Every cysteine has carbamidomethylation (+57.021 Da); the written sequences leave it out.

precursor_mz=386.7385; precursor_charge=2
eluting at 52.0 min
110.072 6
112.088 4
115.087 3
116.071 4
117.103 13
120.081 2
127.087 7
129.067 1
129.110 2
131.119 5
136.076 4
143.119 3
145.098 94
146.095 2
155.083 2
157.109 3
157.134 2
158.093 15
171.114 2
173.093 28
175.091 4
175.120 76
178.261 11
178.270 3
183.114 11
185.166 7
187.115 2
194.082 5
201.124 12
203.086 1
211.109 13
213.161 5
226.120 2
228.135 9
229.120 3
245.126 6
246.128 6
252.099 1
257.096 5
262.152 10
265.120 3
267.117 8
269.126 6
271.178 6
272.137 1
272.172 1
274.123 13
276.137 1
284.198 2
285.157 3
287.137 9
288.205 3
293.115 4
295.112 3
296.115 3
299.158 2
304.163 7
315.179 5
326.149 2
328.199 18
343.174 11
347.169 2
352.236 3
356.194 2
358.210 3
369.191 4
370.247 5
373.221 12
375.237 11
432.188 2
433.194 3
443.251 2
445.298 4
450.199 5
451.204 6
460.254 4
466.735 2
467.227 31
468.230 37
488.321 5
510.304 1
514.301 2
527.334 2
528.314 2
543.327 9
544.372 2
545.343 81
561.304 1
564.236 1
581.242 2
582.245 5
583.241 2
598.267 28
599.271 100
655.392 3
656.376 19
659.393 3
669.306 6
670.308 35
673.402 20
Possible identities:
1. VQGLLSR - 99%
Modified residues: none; Formula: C33H61N11O10; Calculated mass: 771.4603 Da; Precursor mass error: +2.8 ppm; Intensity explained: 31%; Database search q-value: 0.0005; Protein match: Blue-light-activated histidine kinase (cheRf, Q2JZL7); Organism: Rhizobium etli; Order not shown by the fragments: none
Marked peaks: Imm-R-NH3 = 112.088, y1-H2O = 157.109, y1-NH3 = 158.093, y1 = 175.120, b2-NH3 = 211.109, b2 = 228.135, y2-NH3 = 245.126, y2 = 262.152, int. GLL = 284.198, b3 = 285.157, y6-H2O++ = 328.199, y3-NH3 = 358.210, y3 = 375.237, y4 = 488.321, y5-H2O = 527.334, y5-NH3 = 528.314, y5 = 545.343, y6-H2O = 655.392, y6-NH3 = 656.376, y6 = 673.402

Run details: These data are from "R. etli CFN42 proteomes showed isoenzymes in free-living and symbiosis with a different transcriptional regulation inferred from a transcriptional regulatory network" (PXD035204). Sample: Rhizobium etli CFN 42. Recorded for this sample: strain: CFN42; material: bacteroids from root nodules; setting: symbiosis with Phaseolus vulgaris; time: 18 days post-inoculation. Proteins were subjected to digestion with trypsin. The spectra come from LTQ, and fragmentation was by HCD.